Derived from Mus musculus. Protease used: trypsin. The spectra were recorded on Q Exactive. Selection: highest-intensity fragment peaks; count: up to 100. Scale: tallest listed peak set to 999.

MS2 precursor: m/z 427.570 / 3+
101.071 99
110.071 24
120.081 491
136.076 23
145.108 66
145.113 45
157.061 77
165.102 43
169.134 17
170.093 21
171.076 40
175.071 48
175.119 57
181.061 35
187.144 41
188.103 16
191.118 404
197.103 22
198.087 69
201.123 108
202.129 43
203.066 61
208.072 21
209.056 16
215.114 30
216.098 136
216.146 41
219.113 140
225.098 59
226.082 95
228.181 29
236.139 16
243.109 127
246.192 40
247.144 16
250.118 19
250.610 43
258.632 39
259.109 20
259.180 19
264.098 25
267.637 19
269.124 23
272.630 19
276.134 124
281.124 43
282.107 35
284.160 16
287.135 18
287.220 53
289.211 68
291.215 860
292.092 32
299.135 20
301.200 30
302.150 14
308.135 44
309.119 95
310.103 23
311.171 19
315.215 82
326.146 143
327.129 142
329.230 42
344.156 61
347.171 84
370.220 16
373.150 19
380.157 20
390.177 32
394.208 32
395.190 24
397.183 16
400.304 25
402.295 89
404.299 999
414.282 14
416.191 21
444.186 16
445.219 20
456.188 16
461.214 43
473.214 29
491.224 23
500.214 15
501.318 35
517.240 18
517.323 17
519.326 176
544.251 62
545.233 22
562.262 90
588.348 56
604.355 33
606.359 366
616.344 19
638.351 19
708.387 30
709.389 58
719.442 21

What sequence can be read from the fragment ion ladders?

For the precursor at m/z 427.570 in charge state 3+, the neutral mass is 1279.688 Da.

Start at 19.018 (water plus a proton) and follow the y series from the C-terminus:
y1 291.215: +272.197 = K(+144.10)
y2 404.299: +113.084 = L/I
y3 519.326: +115.027 = D
y4 606.359: +87.033 = S
y5 719.442: +113.083 = L/I
From the last y ion to the whole peptide (MH+): 561.25 = an unread stretch

The b series goes from the N-terminus, and its starting value is a proton (1.007):
b2 219.113: +218.106 = a gap that fits A + F (order open)
b3 347.171: +128.058 = Q
b4 461.214: +114.043 = N
b5 562.262: +101.048 = T

What the steps support is <gap 218.106>QNTLSDLK(+144.10); they leave the rest open. L is written for L/I.

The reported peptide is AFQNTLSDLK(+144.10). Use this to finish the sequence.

218.106 Da is AF, whose residues add up to 218.106.
Total: 1279.689 Da calculated, 1279.688 Da from the precursor.

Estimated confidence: secure
Fragment ions: 291.215 y1, 404.299 y2, 519.326 y3, 606.359 y4, 719.442 y5, 219.113 b2, 347.171 b3, 461.214 b4, 562.262 b5, 501.318 y3-H2O, 588.348 y4-H2O, 444.186 b4-NH3, 544.251 b5-H2O, 545.233 b5-NH3, 191.118 a2, 175.071 internal SD-CO, 188.103 internal NT-CO, 198.087 internal NT-H2O, 201.123 internal LS, 203.066 internal SD, 215.114 internal QN-CO, 216.098 internal NT, 243.109 internal QN, 276.134 internal FQ, 326.146 internal QNT-H2O, 344.156 internal QNT, 390.177 internal FQN, 491.224 internal FQNT, 101.071 imm. Q, 120.081 imm. F, 145.108 tag ion